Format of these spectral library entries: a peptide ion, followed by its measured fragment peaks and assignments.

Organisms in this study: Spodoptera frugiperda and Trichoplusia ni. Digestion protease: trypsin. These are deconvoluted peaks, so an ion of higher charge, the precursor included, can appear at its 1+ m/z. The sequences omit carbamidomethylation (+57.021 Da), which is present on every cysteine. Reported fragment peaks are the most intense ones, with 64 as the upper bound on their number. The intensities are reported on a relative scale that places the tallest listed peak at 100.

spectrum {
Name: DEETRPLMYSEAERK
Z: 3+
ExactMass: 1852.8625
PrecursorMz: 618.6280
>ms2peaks
#1 m/z: 129.102 | y: 7 | label: y1-H2O
#2 m/z: 130.086 | y: 6 | label: y1-NH3
#3 m/z: 136.076 | y: 51 | label: imm(Y)
#4 m/z: 136.878 | y: 5
#5 m/z: 145.039 | y: 6
#6 m/z: 146.078 | y: 6
#7 m/z: 147.422 | y: 13
#8 m/z: 195.758 | y: 8
#9 m/z: 199.072 | y: 8
#10 m/z: 204.134 | y: 16
#11 m/z: 217.082 | y: 45 | label: a2
#12 m/z: 245.076 | y: 32 | label: b2
#13 m/z: 305.184 | y: 16
#14 m/z: 335.649 | y: 9
#15 m/z: 358.277 | y: 10
#16 m/z: 360.189 | y: 19 | label: y6++
#17 m/z: 381.754 | y: 9
#18 m/z: 418.272 | y: 10
#19 m/z: 439.187 | y: 8
#20 m/z: 503.295 | y: 44 | label: y4
#21 m/z: 511.284 | y: 14
#22 m/z: 570.820 | y: 37
#23 m/z: 579.831 | y: 11
#24 m/z: 600.331 | y: 13
#25 m/z: 631.270 | y: 10 | label: b5
#26 m/z: 632.339 | y: 34 | label: y5
#27 m/z: 719.369 | y: 88 | label: y6
#28 m/z: 732.355 | y: 10
#29 m/z: 740.890 | y: 28 | label: y12++
#30 m/z: 796.381 | y: 11
#31 m/z: 805.405 | y: 78 | label: y13++
#32 m/z: 841.411 | y: 37 | label: b7
#33 m/z: 882.430 | y: 31 | label: y7
#34 m/z: 883.445 | y: 28
#35 m/z: 944.453 | y: 14 | label: a8
#36 m/z: 972.444 | y: 100 | label: b8
#37 m/z: 1331.401 | y: 11
#38 m/z: 1481.735 | y: 25
#39 m/z: 1610.792 | y: 95
}
Posterior probability: 0.99

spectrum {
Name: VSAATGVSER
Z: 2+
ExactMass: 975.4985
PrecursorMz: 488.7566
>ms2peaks
#1 m/z: 128.846 | y: 2
#2 m/z: 149.044 | y: 3
#3 m/z: 152.018 | y: 2
#4 m/z: 159.112 | y: 3 | label: a2
#5 m/z: 167.055 | y: 7
#6 m/z: 169.098 | y: 3 | label: b2-H2O
#7 m/z: 178.238 | y: 6
#8 m/z: 240.134 | y: 6 | label: b3-H2O
#9 m/z: 332.651 | y: 2
#10 m/z: 400.986 | y: 36
#11 m/z: 418.995 | y: 100
#12 m/z: 547.278 | y: 6 | label: y5
#13 m/z: 628.013 | y: 2
#14 m/z: 648.327 | y: 13 | label: y6
#15 m/z: 698.907 | y: 2
#16 m/z: 719.367 | y: 11 | label: y7
#17 m/z: 790.407 | y: 11 | label: y8
#18 m/z: 877.433 | y: 18 | label: y9
}
Posterior probability: 0.99

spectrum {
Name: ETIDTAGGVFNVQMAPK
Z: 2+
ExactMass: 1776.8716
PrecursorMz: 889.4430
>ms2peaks
#1 m/z: 147.113 | y: 4 | label: y1
#2 m/z: 185.092 | y: 6
#3 m/z: 187.145 | y: 5
#4 m/z: 195.077 | y: 5
#5 m/z: 203.103 | y: 9 | label: a2
#6 m/z: 213.087 | y: 24 | label: b2-H2O
#7 m/z: 217.082 | y: 10 | label: internal DT
#8 m/z: 226.155 | y: 5 | label: y2-H2O
#9 m/z: 229.119 | y: 10 | label: internal ID
#10 m/z: 231.098 | y: 17 | label: b2
#11 m/z: 244.166 | y: 34 | label: y2
#12 m/z: 262.120 | y: 4 | label: internal FN
#13 m/z: 270.109 | y: 7
#14 m/z: 280.166 | y: 5
#15 m/z: 298.177 | y: 5 | label: y3-NH3
#16 m/z: 308.161 | y: 12
#17 m/z: 312.156 | y: 10 | label: internal TID-H2O
#18 m/z: 315.203 | y: 17 | label: y3
#19 m/z: 326.172 | y: 16 | label: b3-H2O
#20 m/z: 330.166 | y: 12 | label: internal TID
#21 m/z: 361.188 | y: 6 | label: internal VFN
#22 m/z: 395.193 | y: 7
#23 m/z: 413.204 | y: 5
#24 m/z: 430.214 | y: 6 | label: internal VQMA
#25 m/z: 441.199 | y: 10 | label: b4-H2O
#26 m/z: 446.244 | y: 15 | label: y4
#27 m/z: 459.208 | y: 5 | label: b4
#28 m/z: 473.222 | y: 4 | label: internal NVQM
#29 m/z: 497.229 | y: 4
#30 m/z: 500.194 | y: 5
#31 m/z: 501.237 | y: 6
#32 m/z: 524.236 | y: 11
#33 m/z: 542.246 | y: 14 | label: b5-H2O
#34 m/z: 557.280 | y: 12 | label: y5-NH3
#35 m/z: 560.257 | y: 5 | label: b5
#36 m/z: 574.303 | y: 28 | label: y5
#37 m/z: 595.274 | y: 7
#38 m/z: 613.284 | y: 5 | label: b6-H2O
#39 m/z: 620.288 | y: 4
#40 m/z: 645.338 | y: 4
#41 m/z: 673.374 | y: 9 | label: y6
#42 m/z: 674.282 | y: 4
#43 m/z: 685.334 | y: 5
#44 m/z: 691.323 | y: 5
#45 m/z: 727.324 | y: 5 | label: b8-H2O
#46 m/z: 756.370 | y: 4
#47 m/z: 773.390 | y: 4
#48 m/z: 787.416 | y: 18 | label: y7
#49 m/z: 816.379 | y: 5
#50 m/z: 826.394 | y: 4 | label: b9-H2O
#51 m/z: 833.402 | y: 5
#52 m/z: 844.401 | y: 4 | label: b9
#53 m/z: 861.412 | y: 5
#54 m/z: 887.411 | y: 9
#55 m/z: 904.438 | y: 12
#56 m/z: 934.484 | y: 50 | label: y8
#57 m/z: 975.474 | y: 4
#58 m/z: 1033.551 | y: 13 | label: y9
#59 m/z: 1090.573 | y: 27 | label: y10
#60 m/z: 1130.566 | y: 4 | label: y11-NH3
#61 m/z: 1147.595 | y: 100 | label: y11
#62 m/z: 1218.632 | y: 51 | label: y12
#63 m/z: 1319.679 | y: 26 | label: y13
#64 m/z: 1434.708 | y: 31 | label: y14
}
Posterior probability: 0.99